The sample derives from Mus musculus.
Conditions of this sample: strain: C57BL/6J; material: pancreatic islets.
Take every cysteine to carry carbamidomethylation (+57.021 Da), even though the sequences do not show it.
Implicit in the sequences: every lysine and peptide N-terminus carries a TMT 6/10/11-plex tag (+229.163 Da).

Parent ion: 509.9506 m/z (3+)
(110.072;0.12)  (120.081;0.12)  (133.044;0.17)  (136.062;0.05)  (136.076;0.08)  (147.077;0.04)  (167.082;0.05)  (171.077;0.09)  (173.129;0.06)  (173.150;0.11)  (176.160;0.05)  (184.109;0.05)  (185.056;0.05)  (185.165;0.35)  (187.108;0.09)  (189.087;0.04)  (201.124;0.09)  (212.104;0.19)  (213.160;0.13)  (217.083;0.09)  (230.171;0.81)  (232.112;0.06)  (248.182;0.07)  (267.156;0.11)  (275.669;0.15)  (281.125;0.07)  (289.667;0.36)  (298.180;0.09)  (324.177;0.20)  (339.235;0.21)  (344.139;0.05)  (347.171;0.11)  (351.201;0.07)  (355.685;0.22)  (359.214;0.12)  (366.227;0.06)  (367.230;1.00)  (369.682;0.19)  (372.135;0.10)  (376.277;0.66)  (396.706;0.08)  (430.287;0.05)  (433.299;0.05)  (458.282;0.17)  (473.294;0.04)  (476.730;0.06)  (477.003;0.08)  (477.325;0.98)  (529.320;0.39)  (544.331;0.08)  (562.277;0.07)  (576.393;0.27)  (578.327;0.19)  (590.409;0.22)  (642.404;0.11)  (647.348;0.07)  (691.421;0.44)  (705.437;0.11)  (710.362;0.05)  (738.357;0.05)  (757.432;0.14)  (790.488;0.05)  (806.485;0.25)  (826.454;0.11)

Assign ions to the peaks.
376.28 [y1] | 477.33 [y2] | 576.39 [y3] | 691.42 [y4] | 790.49 [y5] | 367.23 [b1] | 578.33 [b3] | 289.67 [b3++] | 738.36 [b4] | 369.68 [b4++] | 476.73 [b6++] | 339.24 [a1] | 710.36 [a4] | 173.13 [int(VT-CO)] | 184.11 [int(PN-CO)] | 201.12 [int(VT)] | 212.10 [int(PN)] | 372.14 [int(PNC)] | 110.07 [Imm-H] | 133.04 [Imm-C(cam)] | 230.17 [tag ion]

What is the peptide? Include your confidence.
{"HPNCVN[Deamidated]VTK": 0.99}

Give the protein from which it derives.
Cell surface hyaluronidase (Cemip2, Q5FWI3), residues 975 to 983.

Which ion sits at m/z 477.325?
You are looking at y2 at m/z 477.325, which corresponds to the last 2 residues (TK), charge 1+.

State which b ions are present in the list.
b1, b3, b4 and b6.

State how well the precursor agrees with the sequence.
The calculated m/z is 509.9500, so the error is +1.2 ppm.